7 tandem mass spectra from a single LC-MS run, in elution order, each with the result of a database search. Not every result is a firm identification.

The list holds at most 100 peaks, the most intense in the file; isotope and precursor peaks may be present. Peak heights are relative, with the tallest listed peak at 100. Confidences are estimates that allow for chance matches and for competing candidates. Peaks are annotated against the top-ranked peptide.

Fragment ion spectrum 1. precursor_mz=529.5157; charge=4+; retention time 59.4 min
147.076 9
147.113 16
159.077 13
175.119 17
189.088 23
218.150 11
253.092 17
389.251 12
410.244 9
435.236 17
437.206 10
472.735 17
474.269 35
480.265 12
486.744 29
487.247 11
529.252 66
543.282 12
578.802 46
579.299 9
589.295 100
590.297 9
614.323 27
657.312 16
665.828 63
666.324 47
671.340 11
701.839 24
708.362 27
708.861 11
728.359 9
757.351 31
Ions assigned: 147.113 [y1] | 218.150 [y2] | 474.269 [y5] | 589.295 [y6] | 437.206 [b7^2] | 486.744 [b8^2] | 543.282 [b9^2] | 578.802 [b10^2] | 614.323 [b11^2] | 671.340 [b12^2] | 728.359 [b13^2] | 757.351 [y8-17] | 487.247 [b8^2 13C] | 579.299 [b10^2 13C] | 590.297 [y6 13C]
Proposed peptide: SKEERDQVLAANNAN(deam)GQAAK
P(correct): 90%

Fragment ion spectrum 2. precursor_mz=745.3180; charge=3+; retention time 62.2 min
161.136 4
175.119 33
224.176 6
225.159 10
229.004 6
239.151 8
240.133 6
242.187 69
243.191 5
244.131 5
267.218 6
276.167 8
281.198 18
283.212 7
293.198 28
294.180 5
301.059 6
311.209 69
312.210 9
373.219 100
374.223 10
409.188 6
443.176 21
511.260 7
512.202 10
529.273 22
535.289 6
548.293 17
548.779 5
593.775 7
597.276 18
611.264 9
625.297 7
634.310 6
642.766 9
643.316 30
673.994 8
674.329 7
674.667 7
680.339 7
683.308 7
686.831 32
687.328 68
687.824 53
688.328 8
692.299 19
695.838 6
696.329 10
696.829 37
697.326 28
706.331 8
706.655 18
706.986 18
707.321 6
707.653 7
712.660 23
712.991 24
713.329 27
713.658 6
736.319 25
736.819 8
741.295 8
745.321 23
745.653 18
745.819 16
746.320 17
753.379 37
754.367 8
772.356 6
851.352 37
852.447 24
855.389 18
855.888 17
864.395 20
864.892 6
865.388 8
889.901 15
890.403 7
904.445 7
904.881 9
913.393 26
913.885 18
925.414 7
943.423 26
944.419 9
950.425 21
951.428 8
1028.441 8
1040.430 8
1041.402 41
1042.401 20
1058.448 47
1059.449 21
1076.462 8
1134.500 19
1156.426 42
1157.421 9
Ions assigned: 175.119 [y1] | 276.167 [y2] | 373.219 [y3] | 741.295 [y6] | 1041.402 [y9] | 1156.426 [y10] | 642.766 [y11^2] | 692.299 [y12^2] | 913.393 [y16^2] | 242.187 [b2] | 409.188 [b3] | 851.352 [b7] | 950.425 [b8] | 597.276 [b10^2] | 529.273 [y5-98] | 643.316 [y6-98] | 772.356 [y7-98] | 943.423 [y9-98] | 512.202 [y9-18^2] | 1058.448 [y10-98] | 593.775 [y11-98^2] | 864.395 [y16-98^2] | 224.176 [b2-18] | 225.159 [b2-17] | 311.209 [b3-98] | 753.379 [b7-98] | 852.447 [b8-98] | 548.293 [b10-98^2] | 712.660 [parent-98^3] | 745.321 [parent^3] | 244.131 [internal KN(deam)] | 443.176 [internal PTED] | 243.191 [b2 13C] | 312.210 [b3-98 13C] | 374.223 [y3 13C] | 712.991 [parent-98^3 13C] | 713.329 [parent-98^3 13C2] | 713.658 [parent-98^3 13C3] | 745.653 [parent^3 13C] | 864.892 [y16-98^2 13C] | 865.388 [y16-98^2 13C2] | 944.419 [y9-98 13C] | 951.428 [b8 13C] | 1042.401 [y9 13C] | 1059.449 [y10-98 13C] | 1157.421 [y10 13C]
Proposed peptide: KLS(ph)PTEDVKN(deam)GNENS(ph)SPTR
P(correct): 90%

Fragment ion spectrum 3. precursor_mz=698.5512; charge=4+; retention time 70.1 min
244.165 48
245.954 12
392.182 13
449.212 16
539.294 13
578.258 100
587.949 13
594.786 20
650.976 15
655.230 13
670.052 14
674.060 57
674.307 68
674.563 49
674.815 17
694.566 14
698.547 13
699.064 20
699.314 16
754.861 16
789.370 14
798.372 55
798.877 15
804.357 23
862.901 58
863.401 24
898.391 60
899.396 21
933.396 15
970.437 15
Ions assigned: 244.165 [y2] | 539.294 [y5] | 392.182 [y7^2] | 898.391 [y8] | 449.212 [b3] | 578.258 [b4] | 804.357 [b6] | 933.396 [b7] | 594.786 [b9^2] | 754.861 [b13-98^2] | 798.372 [b14-98^2] | 862.901 [b15-98^2] | 674.060 [parent-98^4] | 698.547 [parent^4] | 674.307 [parent-98^4 13C] | 674.563 [parent-98^4 13C2] | 674.815 [parent-98^4 13C3] | 798.877 [b14-98^2 13C] | 863.401 [b15-98^2 13C] | 899.396 [y8 13C]
Proposed peptide: RYEEPEEVRPPS(ph)GSEADDESHAPK
P(correct): 75%
Alternative assignments: RYEEPEEVRPPSGS(ph)EADDESHAPK, probability 25%
The fragments leave the site open.

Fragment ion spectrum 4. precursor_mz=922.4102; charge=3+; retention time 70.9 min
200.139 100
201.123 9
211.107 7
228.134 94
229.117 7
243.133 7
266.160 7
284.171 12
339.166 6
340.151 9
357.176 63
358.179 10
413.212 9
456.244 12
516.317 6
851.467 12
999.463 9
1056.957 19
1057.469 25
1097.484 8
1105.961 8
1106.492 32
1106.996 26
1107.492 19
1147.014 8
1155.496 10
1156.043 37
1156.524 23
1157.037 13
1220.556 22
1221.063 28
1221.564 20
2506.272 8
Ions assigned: 284.171 [y2] | 413.212 [y3] | 1105.961 [y19^2] | 1155.496 [y20^2] | 228.134 [b2] | 357.176 [b3] | 456.244 [b4] | 266.160 [y2-18] | 851.467 [y8-18] | 999.463 [y18-98^2] | 1056.957 [y19-98^2] | 1106.492 [y20-98^2] | 1156.043 [y21-98^2] | 1220.556 [y22-98^2] | 211.107 [b2-17] | 339.166 [b3-18] | 340.151 [b3-17] | 200.139 [a2] | 201.123 [internal EV-28] | 229.117 [internal EV] | 243.133 [internal LE] | 358.179 [b3 13C] | 1106.996 [y20-98^2 13C] | 1107.492 [y20-98^2 13C2] | 1221.063 [y22-98^2 13C] | 1221.564 [y22-98^2 13C2]
Proposed peptide: NLEVVDEEQEDGKS(ph)EN(deam)GSAKIEHK
P(correct): 85%
Alternative assignments: NLEVVDEEQ(deam)EDGKS(ph)ENGSAKIEHK, probability 5%

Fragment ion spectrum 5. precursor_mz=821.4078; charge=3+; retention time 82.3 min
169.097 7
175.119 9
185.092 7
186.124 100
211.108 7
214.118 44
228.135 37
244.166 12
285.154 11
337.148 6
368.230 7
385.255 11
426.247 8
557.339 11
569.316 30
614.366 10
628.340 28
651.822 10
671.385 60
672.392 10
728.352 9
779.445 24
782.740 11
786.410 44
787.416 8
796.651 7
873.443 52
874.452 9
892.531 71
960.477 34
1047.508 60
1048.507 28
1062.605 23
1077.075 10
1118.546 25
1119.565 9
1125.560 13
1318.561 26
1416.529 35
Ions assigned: 175.119 [y1] | 385.255 [y3] | 557.339 [y5] | 614.366 [y6] | 671.385 [y7] | 786.410 [y8] | 873.443 [y9] | 960.477 [y10] | 1047.508 [y11] | 1118.546 [y12] | 651.822 [y14^2] | 214.118 [b2] | 285.154 [b3] | 569.316 [b5] | 779.445 [b7] | 892.531 [b8] | 368.230 [y3-17] | 1062.605 [b10-98] | 186.124 [a2] | 169.097 [internal AP] | 185.092 [internal SP] | 672.392 [y7 13C] | 787.416 [y8 13C] | 874.452 [y9 13C] | 1048.507 [y11 13C]
Proposed peptide: NVAQRPLIT(ph)SPSASSSN(deam)GGTAPIR
P(correct): 90%

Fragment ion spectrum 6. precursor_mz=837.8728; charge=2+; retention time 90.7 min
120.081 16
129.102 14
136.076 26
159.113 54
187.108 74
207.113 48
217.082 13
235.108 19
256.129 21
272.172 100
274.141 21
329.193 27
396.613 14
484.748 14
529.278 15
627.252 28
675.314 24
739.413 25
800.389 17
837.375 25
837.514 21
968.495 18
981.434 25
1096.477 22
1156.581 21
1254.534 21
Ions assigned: 272.172 [y2] | 627.252 [y5] | 981.434 [y9] | 1096.477 [y10] | 1254.534 [y12] | 187.108 [b2] | 274.141 [b3] | 529.278 [y5-98] | 739.413 [y7-98] | 256.129 [b3-18] | 159.113 [a2] | 207.113 [internal SF-28] | 217.082 [internal TN(deam)] | 235.108 [internal SF] | 120.081 [Imm-F]
Proposed peptide: SVSFGTN(deam)GSPIS(ph)TSPR
P(correct): 80%
Alternative assignments: SVSFGTNGSPISTS(ph)PR picked at isotope +1, probability 10%

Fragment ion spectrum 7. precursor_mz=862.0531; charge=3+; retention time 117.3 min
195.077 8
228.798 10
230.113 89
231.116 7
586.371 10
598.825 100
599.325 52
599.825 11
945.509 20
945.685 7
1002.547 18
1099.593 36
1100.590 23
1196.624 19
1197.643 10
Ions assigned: 586.371 [y5] | 945.509 [y8] | 1002.547 [y9] | 1099.593 [y10] | 1196.624 [y11] | 598.825 [y11^2] | 230.113 [b2] | 231.116 [b2 13C] | 599.325 [y11^2 13C] | 599.825 [y11^2 13C2] | 1100.590 [y10 13C]
Proposed peptide: TQIEDDSETSTT(ph)PPGPFDANLLR
P(correct): 25%
Alternative assignments: TQIEDDSETS(ph)TTPPGPFDANLLR, probability 20%; TQIEDDS(ph)ETSTTPPGPFDANLLR, probability 20%; TQIEDDSET(ph)STTPPGPFDANLLR, probability 15%; none of these, probability 20%
The fragments leave the site open.

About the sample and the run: The sample was prepared from Caenorhabditis elegans. Recorded for this sample: material: whole animals, neuronal proteins labelled by TurboID; genotype: pan-neuronal pkc-1(A160E) gain of function; pan-neuronal TurboID; time: young adult; extract: streptavidin-enriched proteins, phosphopeptides. Enzymatic digestion was performed using trypsin. Fragmentation by HCD; spectra measured on Q Exactive HF.